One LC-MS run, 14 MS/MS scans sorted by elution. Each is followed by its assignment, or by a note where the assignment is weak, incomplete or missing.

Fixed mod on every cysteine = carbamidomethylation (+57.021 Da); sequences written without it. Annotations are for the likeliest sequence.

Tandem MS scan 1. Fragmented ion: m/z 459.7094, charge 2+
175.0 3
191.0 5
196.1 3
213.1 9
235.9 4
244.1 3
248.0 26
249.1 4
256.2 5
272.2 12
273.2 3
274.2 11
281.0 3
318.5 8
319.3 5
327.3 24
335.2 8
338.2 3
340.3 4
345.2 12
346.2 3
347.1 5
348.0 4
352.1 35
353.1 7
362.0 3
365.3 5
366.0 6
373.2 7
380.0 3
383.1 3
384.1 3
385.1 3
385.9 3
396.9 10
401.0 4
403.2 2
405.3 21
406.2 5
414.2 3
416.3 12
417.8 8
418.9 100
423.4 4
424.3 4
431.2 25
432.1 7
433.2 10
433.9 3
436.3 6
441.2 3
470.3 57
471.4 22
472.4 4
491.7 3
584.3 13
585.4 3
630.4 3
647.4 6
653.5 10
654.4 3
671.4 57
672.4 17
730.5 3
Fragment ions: 272.2 = y2 +PR, 373.2 = y3 +T, 470.3 = y4 +P, 584.3 = y5 +N, 671.4 = y6 +S, 416.3 = y7^2+ +C, 248.0 = b2 +SC, 335.2 = b3 +S, 647.4 = b6 +NPT, 327.3 = y6-H2O^2+, 431.2 = b4-H2O, 471.4 = y4 isotope, 585.4 = y5 isotope, 672.4 = y6 isotope
Peptide call: SCSNPTPR
P(correct): 99%
Explained intensity: 43% | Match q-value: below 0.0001 | Order not shown by the fragments: P7-R8

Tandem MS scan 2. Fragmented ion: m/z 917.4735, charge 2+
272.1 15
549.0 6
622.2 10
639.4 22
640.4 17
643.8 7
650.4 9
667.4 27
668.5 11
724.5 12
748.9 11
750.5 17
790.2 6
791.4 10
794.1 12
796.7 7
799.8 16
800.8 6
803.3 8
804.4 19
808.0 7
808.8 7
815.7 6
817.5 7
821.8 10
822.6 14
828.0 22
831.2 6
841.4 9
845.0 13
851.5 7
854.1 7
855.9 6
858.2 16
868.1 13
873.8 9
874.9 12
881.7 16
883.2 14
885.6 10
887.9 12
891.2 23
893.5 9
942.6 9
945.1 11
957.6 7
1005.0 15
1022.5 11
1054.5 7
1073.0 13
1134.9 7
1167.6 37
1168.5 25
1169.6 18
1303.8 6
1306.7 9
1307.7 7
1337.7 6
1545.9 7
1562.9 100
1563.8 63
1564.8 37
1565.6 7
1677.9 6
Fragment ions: 942.6 = y9, 1167.6 = y12 +PGA, 1337.7 = y14 +AV, 1562.9 = y17 +PGA, 1677.9 = y18 +D, 667.4 = b7, 1306.7 = b15, 724.5 = y16-H2O^2+, 650.4 = b7-NH3, 803.3 = b9-H2O, 804.4 = b9-NH3, 639.4 = a7, 272.1 = b2 or y2, 668.5 = b7 isotope, 1168.5 = y12 isotope, 1307.7 = b15 isotope, 1563.8 = y17 isotope
Peptide call: RDPGAAVPGAANASAQQPR
P(correct): 90%
Explained intensity: 42% | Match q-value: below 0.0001 | Order not shown by the fragments: P3-A5, A6-V7, P8-A10, A11-A15, Q16-R19

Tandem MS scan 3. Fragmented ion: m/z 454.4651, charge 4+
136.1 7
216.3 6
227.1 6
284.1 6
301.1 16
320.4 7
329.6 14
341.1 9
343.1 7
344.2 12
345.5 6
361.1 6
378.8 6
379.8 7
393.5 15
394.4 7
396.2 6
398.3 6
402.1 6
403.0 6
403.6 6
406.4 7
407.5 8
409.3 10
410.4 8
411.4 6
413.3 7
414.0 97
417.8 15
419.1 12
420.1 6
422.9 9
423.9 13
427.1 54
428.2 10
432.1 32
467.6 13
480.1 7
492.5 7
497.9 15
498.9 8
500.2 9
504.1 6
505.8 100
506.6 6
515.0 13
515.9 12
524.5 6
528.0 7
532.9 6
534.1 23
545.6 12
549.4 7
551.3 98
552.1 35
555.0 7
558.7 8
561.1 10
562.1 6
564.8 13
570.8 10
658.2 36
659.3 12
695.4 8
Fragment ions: 427.1 = y3 +HDR, 393.5 = y6^2+ +CQA, 658.2 = b6, 329.6 = b6^2+, 515.0 = b9^2+ +DQQ, 480.1 = y4-H2O, 428.2 = y3 isotope
Peptide call: GLPSFRDQQCQAHDR
P(correct): 90%
Explained intensity: 15% | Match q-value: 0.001 | Order not shown by the fragments: G1-R6, D7-Q9, C10-A12, H13-R15

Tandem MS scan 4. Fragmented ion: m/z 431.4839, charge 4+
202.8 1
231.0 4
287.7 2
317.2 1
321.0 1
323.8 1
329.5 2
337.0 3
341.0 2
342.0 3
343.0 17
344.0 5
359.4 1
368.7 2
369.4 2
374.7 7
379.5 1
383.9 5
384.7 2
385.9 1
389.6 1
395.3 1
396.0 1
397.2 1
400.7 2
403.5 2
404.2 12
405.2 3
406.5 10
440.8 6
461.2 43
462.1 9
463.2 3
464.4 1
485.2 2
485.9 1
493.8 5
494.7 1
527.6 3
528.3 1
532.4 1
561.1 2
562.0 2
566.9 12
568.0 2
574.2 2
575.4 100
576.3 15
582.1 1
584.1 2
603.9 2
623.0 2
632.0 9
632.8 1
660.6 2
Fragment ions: 575.4 = y9^2+, 632.0 = y10^2+ +L, 461.2 = b4
Peptide call: FVTLLLLQDTEM[Oxidation]QR
P(correct): 90%
Explained intensity: 46% | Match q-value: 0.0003 | Order not shown by the fragments: F1-L4, L6-R14

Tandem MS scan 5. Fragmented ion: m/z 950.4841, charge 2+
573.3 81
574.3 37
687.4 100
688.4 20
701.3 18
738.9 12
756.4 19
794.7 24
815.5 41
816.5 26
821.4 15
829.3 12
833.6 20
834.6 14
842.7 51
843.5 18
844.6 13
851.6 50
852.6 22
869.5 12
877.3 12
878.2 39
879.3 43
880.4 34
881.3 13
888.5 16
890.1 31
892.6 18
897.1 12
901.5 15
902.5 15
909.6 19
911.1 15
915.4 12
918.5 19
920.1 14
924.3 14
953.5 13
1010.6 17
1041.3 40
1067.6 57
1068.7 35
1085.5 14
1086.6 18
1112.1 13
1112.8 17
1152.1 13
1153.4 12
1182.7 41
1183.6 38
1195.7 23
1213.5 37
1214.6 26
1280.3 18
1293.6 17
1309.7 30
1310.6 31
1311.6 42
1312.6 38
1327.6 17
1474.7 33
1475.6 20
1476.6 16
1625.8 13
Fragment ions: 573.3 = y5, 687.4 = y6 +N, 815.5 = y7 +K, 1067.6 = y9 +DH, 1182.7 = y10 +D, 1311.6 = y11 +E, 1474.7 = y12 +Y, 794.7 = y13^2+ +L, 851.6 = y14^2+ +N, 1085.5 = b9, 1213.5 = b10 +K, 1327.6 = b11 +N, 1293.6 = y11-H2O, 701.3 = b6-NH3, 1310.6 = b11-NH3, 574.3 = y5 isotope, 688.4 = y6 isotope, 816.5 = y7 isotope, 1068.7 = y9 isotope, 1183.6 = y10 isotope, 1214.6 = b10 isotope, 1312.6 = y11 isotope, 1475.6 = y12 isotope
Peptide call: VVNLYEDDHKNPTVTR
P(correct): 99%
Explained intensity: 52% | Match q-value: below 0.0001 | Order not shown by the fragments: D8-H9, P12-R16

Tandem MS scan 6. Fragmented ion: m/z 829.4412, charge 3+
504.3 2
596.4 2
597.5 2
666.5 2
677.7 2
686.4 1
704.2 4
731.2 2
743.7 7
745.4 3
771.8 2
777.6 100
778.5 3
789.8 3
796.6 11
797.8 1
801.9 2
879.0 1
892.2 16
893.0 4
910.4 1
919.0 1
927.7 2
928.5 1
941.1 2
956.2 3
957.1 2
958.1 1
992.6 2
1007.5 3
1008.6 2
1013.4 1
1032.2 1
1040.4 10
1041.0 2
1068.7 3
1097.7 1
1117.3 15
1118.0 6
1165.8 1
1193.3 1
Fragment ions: 1007.5 = y10, 504.3 = y10^2+, 892.2 = y19^2+, 956.2 = y21^2+ +GA, 1040.4 = y23^2+ +PA, 1068.7 = y24^2+ +G, 1117.3 = y25^2+ +P, 745.4 = y25^3+, 777.6 = y26^3+ +P, 796.6 = y27^3+ +G, 704.2 = b9, 1008.6 = y10 isotope
Peptide call: VGPPGPAGAPGPAGPLGEPGKEGPPGLR
P(correct): 90%
Explained intensity: 75% | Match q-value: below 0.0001 | Order not shown by the fragments: P6-A7, G8-A9, P10-E18, P19-R28

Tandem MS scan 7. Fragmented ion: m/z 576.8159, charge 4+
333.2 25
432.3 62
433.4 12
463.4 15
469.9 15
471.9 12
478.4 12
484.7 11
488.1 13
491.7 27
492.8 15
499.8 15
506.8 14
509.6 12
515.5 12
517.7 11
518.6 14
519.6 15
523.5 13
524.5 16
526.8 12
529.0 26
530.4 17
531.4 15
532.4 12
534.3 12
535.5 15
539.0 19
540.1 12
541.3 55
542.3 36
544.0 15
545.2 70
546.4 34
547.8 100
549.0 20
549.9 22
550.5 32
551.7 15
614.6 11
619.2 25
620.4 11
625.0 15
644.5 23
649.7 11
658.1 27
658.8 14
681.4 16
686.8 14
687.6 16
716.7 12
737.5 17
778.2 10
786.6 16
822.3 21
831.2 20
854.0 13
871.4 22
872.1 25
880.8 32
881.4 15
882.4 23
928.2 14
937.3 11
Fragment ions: 333.2 = y3 +SAR, 432.3 = y4 +V, 545.2 = y5 +I, 644.5 = y6 +V, 614.6 = b12^2+, 658.1 = b13^2+ +S, 831.2 = b17^2+, 880.8 = b18^2+ +V, 937.3 = b19^2+ +I, 433.4 = y4 isotope, 546.4 = y5 isotope
Peptide call: VKIEVNESGTVASSSTAVIVSAR
P(correct): 90%
Explained intensity: 25% | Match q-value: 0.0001 | Order not shown by the fragments: V1-A12, S14-A17, S21-R23

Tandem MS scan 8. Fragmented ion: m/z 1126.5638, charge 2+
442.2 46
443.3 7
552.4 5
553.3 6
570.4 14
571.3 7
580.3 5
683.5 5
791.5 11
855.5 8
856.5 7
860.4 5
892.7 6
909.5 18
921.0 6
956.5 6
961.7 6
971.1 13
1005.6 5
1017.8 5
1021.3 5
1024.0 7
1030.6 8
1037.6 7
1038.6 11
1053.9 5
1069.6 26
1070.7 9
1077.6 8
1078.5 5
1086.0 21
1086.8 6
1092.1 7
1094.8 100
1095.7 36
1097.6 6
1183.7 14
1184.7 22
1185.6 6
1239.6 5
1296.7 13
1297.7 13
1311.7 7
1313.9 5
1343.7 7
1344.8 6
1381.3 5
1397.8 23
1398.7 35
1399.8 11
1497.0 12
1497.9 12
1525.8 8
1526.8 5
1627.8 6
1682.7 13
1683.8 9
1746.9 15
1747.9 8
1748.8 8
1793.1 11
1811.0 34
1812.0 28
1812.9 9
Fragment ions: 442.2 = y4, 570.4 = y5 +Q, 683.5 = y6 +L, 909.5 = y8 +PE, 1296.7 = y11 +LNC, 1397.8 = y12 +T, 1497.0 = y13 +V, 1627.8 = y14 +M, 855.5 = b7, 956.5 = b8 +T, 1343.7 = b11 +LNC, 1682.7 = b14 +PEL, 1811.0 = b15 +Q, 552.4 = y5-H2O, 553.3 = y5-NH3, 1069.6 = y9 or b9, 1183.7 = b10 or y10, 443.3 = y4 isotope, 571.3 = y5 isotope, 1344.8 = b11 isotope, 1497.9 = y13 isotope, 1683.8 = b14 isotope, 1812.0 = b15 isotope
Peptide call: KFTTM[Oxidation]MVTLNCPELQPPTK
P(correct): 80%
Next best: KFTTMM[Oxidation]VTLNCPELQPPTK 15%
The site of the modification is ambiguous.

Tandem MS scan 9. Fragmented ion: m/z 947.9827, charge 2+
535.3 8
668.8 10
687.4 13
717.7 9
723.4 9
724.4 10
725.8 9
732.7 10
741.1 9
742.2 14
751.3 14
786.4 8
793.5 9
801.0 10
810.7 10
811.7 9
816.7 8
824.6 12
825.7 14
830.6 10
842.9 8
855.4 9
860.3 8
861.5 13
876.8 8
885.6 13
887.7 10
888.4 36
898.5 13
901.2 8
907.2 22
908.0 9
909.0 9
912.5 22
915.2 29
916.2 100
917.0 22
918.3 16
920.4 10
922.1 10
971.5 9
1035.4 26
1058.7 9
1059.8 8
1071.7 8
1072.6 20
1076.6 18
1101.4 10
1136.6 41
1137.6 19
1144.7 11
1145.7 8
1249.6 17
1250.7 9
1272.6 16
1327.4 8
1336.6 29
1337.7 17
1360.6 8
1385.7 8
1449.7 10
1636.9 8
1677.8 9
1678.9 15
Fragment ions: 535.3 = y5, 751.3 = y7 +TD, 888.4 = y8 +H, 1035.4 = y9 +F, 1136.6 = y10 +T, 1249.6 = y11 +L, 1336.6 = y12 +S, 668.8 = y12^2+, 1449.7 = y13 +L, 860.3 = b9, 1144.7 = b11 +FH, 1360.6 = b13 +TD, 1677.8 = b16 +M[Oxidation]AV, 1137.6 = y10 isotope, 1145.7 = b11 isotope, 1250.7 = y11 isotope, 1337.7 = y12 isotope
Peptide call: SSTGILSLTFHTDM[Oxidation]AVAK
P(correct): 99%
Explained intensity: 31% | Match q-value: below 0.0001 | Order not shown by the fragments: S1-I5, T12-D13, M14-V16, A17-K18

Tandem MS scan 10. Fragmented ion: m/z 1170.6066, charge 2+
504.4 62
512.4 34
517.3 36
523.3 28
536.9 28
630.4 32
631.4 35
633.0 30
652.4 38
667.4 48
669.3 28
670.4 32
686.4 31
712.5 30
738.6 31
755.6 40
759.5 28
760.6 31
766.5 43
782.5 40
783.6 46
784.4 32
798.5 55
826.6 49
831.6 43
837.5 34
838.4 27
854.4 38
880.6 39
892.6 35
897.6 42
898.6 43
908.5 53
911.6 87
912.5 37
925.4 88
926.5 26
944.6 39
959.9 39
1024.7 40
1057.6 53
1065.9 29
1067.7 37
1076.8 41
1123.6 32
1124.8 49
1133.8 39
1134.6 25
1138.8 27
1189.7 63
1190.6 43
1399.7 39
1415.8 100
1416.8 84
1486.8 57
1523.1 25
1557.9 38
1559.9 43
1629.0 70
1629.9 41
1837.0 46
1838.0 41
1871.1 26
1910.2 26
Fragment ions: 504.4 = y4, 1076.8 = y10, 1189.7 = y11 +L, 1415.8 = y13 +PE, 1486.8 = y14 +A, 1557.9 = y15 +A, 1629.0 = y16 +A, 712.5 = b6, 783.6 = b7 +A, 854.4 = b8 +A, 925.4 = b9 +A, 633.0 = b12^2+ +PEL, 1837.0 = b18, 766.5 = b7-NH3, 837.5 = b8-NH3, 908.5 = b9-NH3, 926.5 = b9 isotope, 1190.6 = y11 isotope, 1416.8 = y13 isotope, 1629.9 = y16 isotope, 1838.0 = b18 isotope
Peptide call: RDVQNVAAAPELAMGALELESR
P(correct): 90%
Explained intensity: 40% | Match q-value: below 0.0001 | Order not shown by the fragments: R1-V6, P10-E11, A13-E18, L19-R22

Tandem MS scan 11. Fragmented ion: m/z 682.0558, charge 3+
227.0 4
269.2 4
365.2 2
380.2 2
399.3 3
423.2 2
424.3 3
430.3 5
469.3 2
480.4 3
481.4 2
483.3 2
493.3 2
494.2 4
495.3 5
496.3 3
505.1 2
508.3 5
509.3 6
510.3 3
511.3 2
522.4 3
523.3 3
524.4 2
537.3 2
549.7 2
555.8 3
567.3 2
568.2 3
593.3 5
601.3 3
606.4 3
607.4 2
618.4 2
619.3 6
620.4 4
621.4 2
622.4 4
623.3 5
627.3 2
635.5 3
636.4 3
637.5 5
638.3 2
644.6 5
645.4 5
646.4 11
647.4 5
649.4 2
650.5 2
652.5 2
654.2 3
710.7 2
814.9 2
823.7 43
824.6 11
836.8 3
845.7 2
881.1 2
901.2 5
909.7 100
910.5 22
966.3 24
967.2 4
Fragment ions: 823.7 = y14^2+, 909.7 = y16^2+ +GD, 966.3 = y17^2+ +L, 399.3 = b4
Peptide call: ILGDPEALRDLLNNHILK
P(correct): 90%
Next best: LIQGPLQGKVVVCVSAGYR 5%
More than one peptide fits the precursor and some of the fragments.
Explained intensity: 43% | Order not shown by the fragments: G3-D4, P5-K18

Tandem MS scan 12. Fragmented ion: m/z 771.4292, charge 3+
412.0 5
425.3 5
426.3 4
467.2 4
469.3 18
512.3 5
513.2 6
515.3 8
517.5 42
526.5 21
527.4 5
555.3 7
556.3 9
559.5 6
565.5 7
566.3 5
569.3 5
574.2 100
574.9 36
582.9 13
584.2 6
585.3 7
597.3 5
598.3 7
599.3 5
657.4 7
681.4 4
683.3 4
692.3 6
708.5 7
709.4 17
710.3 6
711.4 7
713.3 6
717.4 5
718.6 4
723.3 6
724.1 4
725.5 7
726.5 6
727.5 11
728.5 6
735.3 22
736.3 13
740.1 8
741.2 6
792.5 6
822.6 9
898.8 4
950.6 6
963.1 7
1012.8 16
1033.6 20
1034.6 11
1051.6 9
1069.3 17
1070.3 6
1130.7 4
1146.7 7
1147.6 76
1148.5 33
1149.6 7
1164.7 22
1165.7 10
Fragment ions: 515.3 = y4, 792.5 = y6 +NY, 1147.6 = y9 +PEE, 709.4 = b7, 822.6 = b8 +L, 950.6 = b9 +Q, 1051.6 = b10 +T, 526.5 = b10^2+, 1164.7 = b11 +L, 582.9 = b11^2+, 1012.8 = b18^2+, 1069.3 = b19^2+ +L, 517.5 = b10-H2O^2+, 1146.7 = b11-H2O, 574.2 = b11-H2O^2+ or y9^2+, 1033.6 = b10-H2O or y8-NH3, 710.3 = b7 isotope, 1148.5 = y9 isotope, 1165.7 = b11 isotope
Peptide call: VPATLQVLQTLPEENYQVLR with an M+1 precursor
P(correct): 90%
Explained intensity: 57% | Order not shown by the fragments: V1-V7, P12-E14, N15-Y16, Q17-V18

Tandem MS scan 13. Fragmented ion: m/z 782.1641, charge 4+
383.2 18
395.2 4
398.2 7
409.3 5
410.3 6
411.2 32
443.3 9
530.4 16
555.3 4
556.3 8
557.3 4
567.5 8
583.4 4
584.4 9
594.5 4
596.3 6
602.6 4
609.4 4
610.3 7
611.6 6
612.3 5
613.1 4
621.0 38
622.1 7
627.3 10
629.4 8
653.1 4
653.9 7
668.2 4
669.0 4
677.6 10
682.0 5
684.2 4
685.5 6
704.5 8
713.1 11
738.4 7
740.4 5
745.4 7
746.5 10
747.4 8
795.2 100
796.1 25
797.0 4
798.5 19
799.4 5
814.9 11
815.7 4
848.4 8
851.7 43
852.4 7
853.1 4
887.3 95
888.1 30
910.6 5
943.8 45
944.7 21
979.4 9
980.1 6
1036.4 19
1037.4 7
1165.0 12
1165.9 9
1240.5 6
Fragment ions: 746.5 = y12^2+, 795.2 = y13^2+ +P, 851.7 = y14^2+ +I, 887.3 = y15^2+ +A, 943.8 = y16^2+ +L, 979.4 = y17^2+ +A, 1036.4 = y18^2+ +N, 1165.0 = y20^2+ +PC, 814.9 = y21^3+ +L, 398.2 = b4, 584.4 = b6 +SV, 798.5 = b8 +TL, 1240.5 = b12, 621.0 = b12^2+, 713.1 = b14^2+ +LA, 556.3 = a6, 799.4 = b8 isotope
Peptide call: NPGESVTLPCNALAIPEAHLSWILPNRR
P(correct): 90%
Explained intensity: 54% | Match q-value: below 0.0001 | Order not shown by the fragments: N1-E4, S5-V6, P9-C10, E17-R28

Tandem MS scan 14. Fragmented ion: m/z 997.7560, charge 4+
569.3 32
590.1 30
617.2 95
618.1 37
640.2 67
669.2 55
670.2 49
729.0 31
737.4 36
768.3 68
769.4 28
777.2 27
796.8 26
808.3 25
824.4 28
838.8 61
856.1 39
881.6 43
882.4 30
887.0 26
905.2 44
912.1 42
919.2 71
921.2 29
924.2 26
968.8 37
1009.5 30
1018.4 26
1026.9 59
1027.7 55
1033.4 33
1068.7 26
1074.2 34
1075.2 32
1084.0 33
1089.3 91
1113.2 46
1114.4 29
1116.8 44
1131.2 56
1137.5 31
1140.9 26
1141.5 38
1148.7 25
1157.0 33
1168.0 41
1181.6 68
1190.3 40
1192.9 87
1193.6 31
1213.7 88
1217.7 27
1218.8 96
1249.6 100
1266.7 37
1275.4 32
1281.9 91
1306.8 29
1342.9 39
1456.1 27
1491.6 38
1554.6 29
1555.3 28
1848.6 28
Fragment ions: 569.3 = y5, 640.2 = y6 +A, 768.3 = y7 +Q, 881.6 = y8 +I, 1009.5 = y9 +Q, 1137.5 = y10 +Q, 777.2 = y14^2+, 856.1 = y16^2+ +TG, 1026.9 = y19^2+ +QLT, 1084.0 = y20^2+ +L, 1157.0 = y21^2+ +M[Oxidation], 1192.9 = y22^2+ +A, 1456.1 = y28^2+, 1491.6 = b14, 912.1 = b17^2+ +LAM[Oxidation], 968.8 = b18^2+ +L, 1089.3 = b20^2+ +QL, 1190.3 = b22^2+ +TT, 1218.8 = b23^2+ +G, 1554.6 = b29^2+, 1018.4 = y19-NH3^2+ or y19-H2O^2+, 769.4 = y7 isotope, 882.4 = y8 isotope
Peptide call: DRNVVFSPYGVASVLAM[Oxidation]LQLTTGGETQQQIQAAM[Oxidation]GFK
P(correct): 90%
Explained intensity: 37% | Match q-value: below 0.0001 | Order not shown by the fragments: D1-Y9, G10-V14, Q19-L20, G24-Q27, A33-K37

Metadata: The material is from Homo sapiens. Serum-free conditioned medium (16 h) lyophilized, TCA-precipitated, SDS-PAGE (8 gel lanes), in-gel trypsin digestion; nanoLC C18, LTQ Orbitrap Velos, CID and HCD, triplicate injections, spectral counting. The sample: strain: endometrial stromal cells from menstrual blood; material: conditioned medium (secretome); treatment: sublethal H2O2 oxidative stress (senescent); time: 7 days after oxidative stress; medium: serum-free DMEM/F12, 16 h conditioning. Enzyme used for proteolysis: trypsin. Analysis was carried out on LTQ Orbitrap Velos. Fragment masses are of low resolution, good to about 0.5 m/z.